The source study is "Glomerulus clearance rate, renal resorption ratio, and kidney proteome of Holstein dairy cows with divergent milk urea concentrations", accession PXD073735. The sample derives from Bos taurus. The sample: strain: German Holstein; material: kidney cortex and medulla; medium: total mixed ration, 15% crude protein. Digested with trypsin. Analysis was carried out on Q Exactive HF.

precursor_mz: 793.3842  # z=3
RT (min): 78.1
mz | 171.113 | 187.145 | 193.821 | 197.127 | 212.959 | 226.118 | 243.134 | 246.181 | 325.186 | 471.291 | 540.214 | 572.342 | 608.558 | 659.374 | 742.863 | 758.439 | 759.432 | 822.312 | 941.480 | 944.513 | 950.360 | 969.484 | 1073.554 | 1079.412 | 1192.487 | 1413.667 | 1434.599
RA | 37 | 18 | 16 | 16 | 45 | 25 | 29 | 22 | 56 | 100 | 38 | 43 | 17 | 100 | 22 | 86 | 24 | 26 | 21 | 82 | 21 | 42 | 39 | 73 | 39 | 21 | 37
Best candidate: AGMSM(ox)EQAQELLEWVSTPQVK
ID confidence: 0.50
Lower-ranked matches: AGM(ox)SMEQAQELLEWVSTPQVK, probability 0.45
Source protein: Glutathione S-transferase kappa (GSTK1, A0AAA9TW47); Location: 145-165; Species: Bos taurus
Peak annotations, assuming the first: 226.12 PQ internal; 243.13 EL internal; 246.18 y2; 325.19 PQV internal; 471.29 y4; 572.34 y5; 659.37 y6; 758.44 y7; 822.31 b8; 944.51 y8; 950.36 b9; 1073.55 y9; 1079.41 b10; 1192.49 b11; 1434.60 b13